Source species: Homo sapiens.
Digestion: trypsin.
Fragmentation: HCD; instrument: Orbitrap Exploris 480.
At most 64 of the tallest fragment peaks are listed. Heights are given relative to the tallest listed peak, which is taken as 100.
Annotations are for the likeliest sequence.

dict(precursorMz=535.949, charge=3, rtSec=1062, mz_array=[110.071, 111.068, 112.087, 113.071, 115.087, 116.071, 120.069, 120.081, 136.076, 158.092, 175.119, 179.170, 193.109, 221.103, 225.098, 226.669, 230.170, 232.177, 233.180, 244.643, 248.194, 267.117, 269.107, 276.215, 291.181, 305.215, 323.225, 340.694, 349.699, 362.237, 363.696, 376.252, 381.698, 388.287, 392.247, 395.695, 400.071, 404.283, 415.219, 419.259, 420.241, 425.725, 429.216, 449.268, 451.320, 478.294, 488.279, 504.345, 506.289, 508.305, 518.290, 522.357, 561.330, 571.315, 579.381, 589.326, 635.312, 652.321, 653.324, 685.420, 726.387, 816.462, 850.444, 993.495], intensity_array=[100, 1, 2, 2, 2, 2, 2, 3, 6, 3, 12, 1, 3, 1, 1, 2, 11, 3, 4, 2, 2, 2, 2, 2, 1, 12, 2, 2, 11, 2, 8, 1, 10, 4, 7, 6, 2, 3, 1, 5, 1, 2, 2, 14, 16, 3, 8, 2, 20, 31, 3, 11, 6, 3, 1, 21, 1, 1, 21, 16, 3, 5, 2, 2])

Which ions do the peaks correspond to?
451.320 -> y1 | 522.357 -> y2 | 685.420 -> y3 | 816.462 -> y4 | 362.237 -> b1 | 419.259 -> b2 | 506.289 -> b3 | 653.324 -> b4 | 395.695 -> b5^2+ | 504.345 -> y2-H2O | 488.279 -> b3-H2O | 589.326 -> b4-CH4SO | 635.312 -> b4-H2O | 726.387 -> b5-CH4SO | 478.294 -> a3 | 269.107 -> int HM | 110.071 -> Imm-H | 136.076 -> Imm-Y | 305.215 -> intact tag

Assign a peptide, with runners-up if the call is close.
[+304.2071]-GGSM[+15.9949]HMYAK[+304.2071] 0.99

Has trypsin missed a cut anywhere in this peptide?
Zero missed sites.

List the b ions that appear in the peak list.
b1, b2, b3, b4 and b5.

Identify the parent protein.
Pyruvate dehydrogenase E1 component subunit alpha, somatic form, mitochondrial (PDHA1, P08559), residues 150 to 158.